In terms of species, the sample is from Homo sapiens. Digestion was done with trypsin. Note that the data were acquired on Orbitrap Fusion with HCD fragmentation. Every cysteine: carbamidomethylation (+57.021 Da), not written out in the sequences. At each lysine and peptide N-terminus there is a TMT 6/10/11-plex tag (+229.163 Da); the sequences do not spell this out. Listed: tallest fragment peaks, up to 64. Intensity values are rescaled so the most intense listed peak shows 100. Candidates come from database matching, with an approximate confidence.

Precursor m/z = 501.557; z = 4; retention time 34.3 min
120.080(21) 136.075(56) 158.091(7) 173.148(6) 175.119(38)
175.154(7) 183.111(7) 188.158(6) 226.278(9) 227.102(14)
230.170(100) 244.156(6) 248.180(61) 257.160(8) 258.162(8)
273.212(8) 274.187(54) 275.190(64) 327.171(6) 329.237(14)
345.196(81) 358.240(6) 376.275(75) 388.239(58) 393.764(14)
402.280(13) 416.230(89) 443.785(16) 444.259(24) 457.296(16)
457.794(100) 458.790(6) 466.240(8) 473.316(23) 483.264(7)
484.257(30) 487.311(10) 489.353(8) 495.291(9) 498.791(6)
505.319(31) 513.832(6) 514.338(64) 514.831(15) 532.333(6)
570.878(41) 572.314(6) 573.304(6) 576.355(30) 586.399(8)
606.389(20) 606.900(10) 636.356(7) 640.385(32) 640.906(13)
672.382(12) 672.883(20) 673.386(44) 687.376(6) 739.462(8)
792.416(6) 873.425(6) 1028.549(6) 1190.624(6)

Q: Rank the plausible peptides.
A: KQAQILASEAEK
Match confidence: confident
Other candidates: none close

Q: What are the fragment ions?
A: 230.17 -> cleaved tag, 244.16 -> y(2)-H2O²⁺, 358.24 -> b(2)²⁺, 376.28 -> y(1), 393.76 -> b(3)²⁺, 457.79 -> b(4)²⁺, 487.31 -> y(2)-H2O, 505.32 -> y(2), 514.34 -> b(5)²⁺, 570.88 -> b(6)²⁺, 576.36 -> y(3), 606.39 -> b(7)²⁺, 636.36 -> y(10)-NH3²⁺, 640.91 -> b(8)-H2O²⁺, 687.38 -> y(4)-H2O, 792.42 -> y(5)

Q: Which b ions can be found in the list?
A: b2, b3, b4, b5, b6 and b7.

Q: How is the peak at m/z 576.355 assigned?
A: Peak m/z 576.355 -> y(3): the last 3 residues (AEK), charge 1+.